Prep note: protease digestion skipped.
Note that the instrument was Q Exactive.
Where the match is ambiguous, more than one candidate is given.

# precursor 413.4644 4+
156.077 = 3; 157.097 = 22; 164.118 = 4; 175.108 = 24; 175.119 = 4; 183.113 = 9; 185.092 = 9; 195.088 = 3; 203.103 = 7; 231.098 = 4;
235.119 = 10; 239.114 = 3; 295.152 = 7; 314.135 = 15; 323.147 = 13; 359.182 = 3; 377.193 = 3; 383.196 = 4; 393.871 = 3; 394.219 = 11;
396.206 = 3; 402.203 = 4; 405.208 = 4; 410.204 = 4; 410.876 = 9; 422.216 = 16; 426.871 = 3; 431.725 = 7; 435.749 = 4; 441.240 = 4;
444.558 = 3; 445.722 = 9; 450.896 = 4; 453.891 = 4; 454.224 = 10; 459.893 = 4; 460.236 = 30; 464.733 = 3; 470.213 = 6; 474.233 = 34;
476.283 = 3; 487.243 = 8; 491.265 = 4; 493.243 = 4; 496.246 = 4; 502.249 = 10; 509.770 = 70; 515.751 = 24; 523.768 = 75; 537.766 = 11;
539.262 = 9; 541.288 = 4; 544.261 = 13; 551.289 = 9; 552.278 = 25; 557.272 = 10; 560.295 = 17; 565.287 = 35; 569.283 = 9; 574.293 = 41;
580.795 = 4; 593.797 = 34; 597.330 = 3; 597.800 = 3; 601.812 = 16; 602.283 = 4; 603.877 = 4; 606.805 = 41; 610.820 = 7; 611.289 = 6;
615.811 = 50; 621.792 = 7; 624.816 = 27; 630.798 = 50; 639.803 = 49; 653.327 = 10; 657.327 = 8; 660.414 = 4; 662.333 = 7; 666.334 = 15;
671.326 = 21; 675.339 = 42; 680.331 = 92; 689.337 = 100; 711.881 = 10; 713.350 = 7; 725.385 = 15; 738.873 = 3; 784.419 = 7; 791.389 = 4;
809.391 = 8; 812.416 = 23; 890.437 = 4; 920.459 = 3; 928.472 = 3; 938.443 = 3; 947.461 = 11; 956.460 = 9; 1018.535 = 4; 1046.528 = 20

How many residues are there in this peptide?
16 residues long.

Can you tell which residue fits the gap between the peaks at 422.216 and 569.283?
The observed gap, 147.067, agrees with the residue mass of phenylalanine (F), 147.068.

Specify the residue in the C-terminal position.
Glycine (G)

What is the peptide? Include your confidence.
VGAGHFRSPHTTEVVG
Estimated confidence: 0.99

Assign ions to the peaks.
157.097 [b2], 175.108 [y2], 185.092 [internal SP], 195.088 [internal GH], 203.103 [internal TT], 231.098 [internal TE], 235.119 [internal PH], 239.114 [internal HT], 323.147 [internal GAGH], 383.196 [b11+++], 394.219 [a5], 422.216 [b5], 459.893 [b13+++], 523.768 [b10++], 541.288 [a6], 565.287 [b11-H2O++], 569.283 [b6], 574.293 [b11++], 606.805 [y11-NH3++], 615.811 [b12-H2O++], 624.816 [b12++], 675.339 [y12-NH3++], 680.331 [b13-H2O++], 689.337 [b13++], 725.385 [b7], 738.873 [b14++], 784.419 [a8], 812.416 [b8], 1018.535 [a10], 1046.528 [b10]

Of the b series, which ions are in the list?
b2, b5, b6, b7, b8, b10, b11, b12, b13 and b14.

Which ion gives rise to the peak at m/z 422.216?
m/z 422.216 is identified as b5, representing the first 5 residues (VGAGH), charge 1+.

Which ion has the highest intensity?
m/z 689.337 is due to b13++, that is, the first 13 residues (VGAGHFRSPHTTE), charge 2+.